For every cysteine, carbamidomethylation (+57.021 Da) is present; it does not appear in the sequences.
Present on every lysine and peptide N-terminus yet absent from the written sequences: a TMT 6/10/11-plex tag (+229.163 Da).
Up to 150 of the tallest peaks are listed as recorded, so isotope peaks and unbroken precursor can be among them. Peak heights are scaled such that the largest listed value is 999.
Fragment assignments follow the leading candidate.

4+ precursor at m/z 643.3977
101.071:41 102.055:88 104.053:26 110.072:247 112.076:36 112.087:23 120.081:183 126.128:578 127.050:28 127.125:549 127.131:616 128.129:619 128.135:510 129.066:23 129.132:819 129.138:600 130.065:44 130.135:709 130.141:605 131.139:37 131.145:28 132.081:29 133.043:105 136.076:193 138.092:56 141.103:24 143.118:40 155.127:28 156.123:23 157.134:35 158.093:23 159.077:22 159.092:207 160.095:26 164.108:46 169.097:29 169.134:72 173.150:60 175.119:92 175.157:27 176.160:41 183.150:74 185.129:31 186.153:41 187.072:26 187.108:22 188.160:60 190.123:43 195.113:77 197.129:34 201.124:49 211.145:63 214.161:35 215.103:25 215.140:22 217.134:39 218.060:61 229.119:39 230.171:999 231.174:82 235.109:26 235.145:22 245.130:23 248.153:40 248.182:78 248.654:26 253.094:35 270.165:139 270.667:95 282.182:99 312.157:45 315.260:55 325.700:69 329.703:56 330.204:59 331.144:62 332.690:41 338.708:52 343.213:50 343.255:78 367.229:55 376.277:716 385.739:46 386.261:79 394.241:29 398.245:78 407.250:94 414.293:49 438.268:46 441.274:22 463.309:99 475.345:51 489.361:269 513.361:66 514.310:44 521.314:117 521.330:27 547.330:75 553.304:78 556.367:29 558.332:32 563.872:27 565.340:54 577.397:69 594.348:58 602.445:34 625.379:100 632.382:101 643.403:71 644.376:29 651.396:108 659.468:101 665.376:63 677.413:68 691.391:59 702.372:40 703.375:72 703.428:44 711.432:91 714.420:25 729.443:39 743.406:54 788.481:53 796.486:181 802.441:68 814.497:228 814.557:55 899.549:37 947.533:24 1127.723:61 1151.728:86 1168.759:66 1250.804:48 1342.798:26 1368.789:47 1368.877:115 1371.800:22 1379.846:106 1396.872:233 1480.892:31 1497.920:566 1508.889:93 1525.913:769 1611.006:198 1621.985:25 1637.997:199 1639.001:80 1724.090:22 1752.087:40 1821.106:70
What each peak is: 230.171 tag ion, 129.132 tag reporter, 1525.913 b9, 376.277 y1, 130.135 tag reporter, 128.129 tag reporter, 127.131 tag reporter, 130.141 tag reporter, 129.138 tag reporter, 126.128 tag reporter, 1497.920 a9, 127.125 tag reporter, 128.135 tag reporter, 489.361 y2, 1396.872 b8, 1368.877 a8, 1379.846 b8-NH3, 133.043 imm(C(cam)), 659.468 y4, 1508.889 b9-NH3, 102.055 imm(E), 1151.728 b6-NH3, 231.174 tag ion M+1, 343.255 b1, 643.403 prec^4+, 1168.759 b6, 331.144 int(ICG), 814.557 b3, 315.260 a1, 1250.804 b7-NH3, 1752.087 b11, 131.139 tag reporter, 602.445 y3, 131.145 tag reporter, 1621.985 b10-NH3, 112.087 imm(R-NH3), 1724.090 a11
Suggested sequence: IKNPTRVEEIICGLIK
Match confidence: confident, 99%
Theoretical neutral mass: 2569.5598 Da | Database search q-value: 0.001 | Source protein: Cytosolic 5'-nucleotidase 3A (NT5C3A, Q9H0P0) | Protein positions: 62-77 | Protein's organism: Homo sapiens | Precursor neutral mass: 2569.562 Da

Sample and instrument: The sample was sourced from Homo sapiens. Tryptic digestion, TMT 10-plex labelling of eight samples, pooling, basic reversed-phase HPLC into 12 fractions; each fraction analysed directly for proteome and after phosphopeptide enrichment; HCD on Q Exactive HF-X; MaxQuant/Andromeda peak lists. Experimental condition: strain: iPSC line with NKX2-1 GFP and SFTPC tdTomato reporters; material: iPSC-derived alveolar epithelial type 2 cells; genotype: doxycycline-inducible KRAS G12D in AAVS1; extract: whole proteome; tmt mix: doxycycline vs vehicle. Enzyme: trypsin. Analysis was carried out on Q Exactive HF-X. Charge deconvolution was applied to those fragments whose charge was readable.